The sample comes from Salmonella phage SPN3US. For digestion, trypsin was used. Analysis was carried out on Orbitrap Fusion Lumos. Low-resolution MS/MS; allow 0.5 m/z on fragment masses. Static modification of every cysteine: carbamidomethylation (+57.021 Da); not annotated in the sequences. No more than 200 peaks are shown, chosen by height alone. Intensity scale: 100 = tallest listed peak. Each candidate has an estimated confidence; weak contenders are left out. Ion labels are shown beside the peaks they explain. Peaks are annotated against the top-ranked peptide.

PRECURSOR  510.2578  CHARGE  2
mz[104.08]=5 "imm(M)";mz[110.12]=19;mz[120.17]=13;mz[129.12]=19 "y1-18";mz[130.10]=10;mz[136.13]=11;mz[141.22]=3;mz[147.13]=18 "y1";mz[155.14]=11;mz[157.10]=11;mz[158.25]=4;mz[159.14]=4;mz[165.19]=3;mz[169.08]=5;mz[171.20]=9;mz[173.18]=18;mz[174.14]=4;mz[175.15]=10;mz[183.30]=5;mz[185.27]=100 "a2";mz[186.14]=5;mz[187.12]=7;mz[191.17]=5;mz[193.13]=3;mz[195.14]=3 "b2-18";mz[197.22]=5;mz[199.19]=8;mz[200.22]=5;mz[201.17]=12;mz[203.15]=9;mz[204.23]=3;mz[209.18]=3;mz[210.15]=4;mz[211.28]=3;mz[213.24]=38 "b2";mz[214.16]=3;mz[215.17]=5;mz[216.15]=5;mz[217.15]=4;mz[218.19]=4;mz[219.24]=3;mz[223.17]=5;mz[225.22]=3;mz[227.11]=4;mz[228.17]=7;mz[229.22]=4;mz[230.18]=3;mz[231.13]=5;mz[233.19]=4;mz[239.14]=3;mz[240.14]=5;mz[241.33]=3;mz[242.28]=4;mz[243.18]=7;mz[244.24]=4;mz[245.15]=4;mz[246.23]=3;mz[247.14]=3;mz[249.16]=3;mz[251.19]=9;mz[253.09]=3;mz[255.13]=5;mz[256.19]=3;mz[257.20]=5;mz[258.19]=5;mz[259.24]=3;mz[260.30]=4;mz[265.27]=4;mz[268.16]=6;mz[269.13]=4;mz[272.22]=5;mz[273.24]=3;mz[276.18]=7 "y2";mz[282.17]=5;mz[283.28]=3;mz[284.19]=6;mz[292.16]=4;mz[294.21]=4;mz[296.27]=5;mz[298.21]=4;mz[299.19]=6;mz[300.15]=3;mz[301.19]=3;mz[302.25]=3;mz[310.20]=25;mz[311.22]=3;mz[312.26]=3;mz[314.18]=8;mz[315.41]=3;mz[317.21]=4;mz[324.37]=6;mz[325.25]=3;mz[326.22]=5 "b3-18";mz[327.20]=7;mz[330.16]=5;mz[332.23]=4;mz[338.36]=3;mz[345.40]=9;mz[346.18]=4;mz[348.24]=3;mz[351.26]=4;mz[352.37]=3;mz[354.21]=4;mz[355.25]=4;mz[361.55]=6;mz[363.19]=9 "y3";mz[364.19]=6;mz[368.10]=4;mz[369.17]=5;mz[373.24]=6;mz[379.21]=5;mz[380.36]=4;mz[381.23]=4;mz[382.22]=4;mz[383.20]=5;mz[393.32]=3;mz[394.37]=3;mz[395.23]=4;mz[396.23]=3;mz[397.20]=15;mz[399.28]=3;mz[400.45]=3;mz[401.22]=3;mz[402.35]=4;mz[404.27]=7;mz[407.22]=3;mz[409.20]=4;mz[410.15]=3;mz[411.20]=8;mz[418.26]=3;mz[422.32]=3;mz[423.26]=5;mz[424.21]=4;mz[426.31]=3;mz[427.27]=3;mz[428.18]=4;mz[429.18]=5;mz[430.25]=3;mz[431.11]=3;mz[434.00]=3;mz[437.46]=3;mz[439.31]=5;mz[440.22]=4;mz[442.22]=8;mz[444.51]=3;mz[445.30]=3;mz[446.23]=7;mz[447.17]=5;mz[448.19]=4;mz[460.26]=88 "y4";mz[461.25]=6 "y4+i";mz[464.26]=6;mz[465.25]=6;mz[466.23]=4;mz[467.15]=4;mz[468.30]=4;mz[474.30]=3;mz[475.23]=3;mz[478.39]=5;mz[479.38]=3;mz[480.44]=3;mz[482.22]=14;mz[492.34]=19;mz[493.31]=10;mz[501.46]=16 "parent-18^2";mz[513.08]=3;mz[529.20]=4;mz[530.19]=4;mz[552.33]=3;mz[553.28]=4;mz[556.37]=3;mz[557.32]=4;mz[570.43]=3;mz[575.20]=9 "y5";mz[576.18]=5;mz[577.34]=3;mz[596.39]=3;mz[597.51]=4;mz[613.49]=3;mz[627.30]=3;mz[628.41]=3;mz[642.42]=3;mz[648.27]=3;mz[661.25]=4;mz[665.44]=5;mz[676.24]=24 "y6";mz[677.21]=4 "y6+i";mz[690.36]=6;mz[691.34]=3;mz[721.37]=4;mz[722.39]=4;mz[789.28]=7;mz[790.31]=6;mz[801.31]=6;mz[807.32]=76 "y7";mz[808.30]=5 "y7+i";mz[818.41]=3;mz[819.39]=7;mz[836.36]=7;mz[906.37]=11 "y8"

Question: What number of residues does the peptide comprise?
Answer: The peptide has 9 residues.

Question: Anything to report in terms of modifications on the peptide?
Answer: No, nothing to report.

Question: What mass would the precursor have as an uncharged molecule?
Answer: Computed: 1018.501 Da. Method: (m/z − 1.00728) × 2.

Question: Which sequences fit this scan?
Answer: LVMTDPSEK
ID confidence: 99%